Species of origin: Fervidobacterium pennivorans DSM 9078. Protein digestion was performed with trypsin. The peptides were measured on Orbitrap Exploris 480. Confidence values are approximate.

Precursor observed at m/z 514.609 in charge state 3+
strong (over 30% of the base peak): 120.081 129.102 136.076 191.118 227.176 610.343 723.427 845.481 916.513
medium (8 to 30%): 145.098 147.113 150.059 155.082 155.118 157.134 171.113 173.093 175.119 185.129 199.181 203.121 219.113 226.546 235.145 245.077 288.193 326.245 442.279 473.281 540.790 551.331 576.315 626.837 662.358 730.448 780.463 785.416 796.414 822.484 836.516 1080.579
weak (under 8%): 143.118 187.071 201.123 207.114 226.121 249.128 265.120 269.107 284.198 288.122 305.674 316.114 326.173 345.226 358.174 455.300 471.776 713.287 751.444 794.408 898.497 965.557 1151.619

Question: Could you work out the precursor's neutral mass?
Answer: 1540.805 Da. Working: subtract the proton mass 1.00728 from the m/z, then multiply by 3.

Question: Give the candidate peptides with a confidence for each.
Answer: AFATADEILHQAVR
How sure: very high

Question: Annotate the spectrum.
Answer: 120.081 = imm F | 175.119 = y1 | 191.118 = a2 | 219.113 = b2 | 288.122 = int. TAD | 305.674 = y5++ | 316.114 = int. ADE | 345.226 = y3 | 473.281 = y4 | 540.790 = y9++ | 576.315 = y10++ | 610.343 = y5 | 626.837 = y11++ | 662.358 = y12++ | 723.427 = y6 | 836.516 = y7 | 965.557 = y8 | 1080.579 = y9 | 1151.619 = y10

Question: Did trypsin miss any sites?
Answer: None were missed.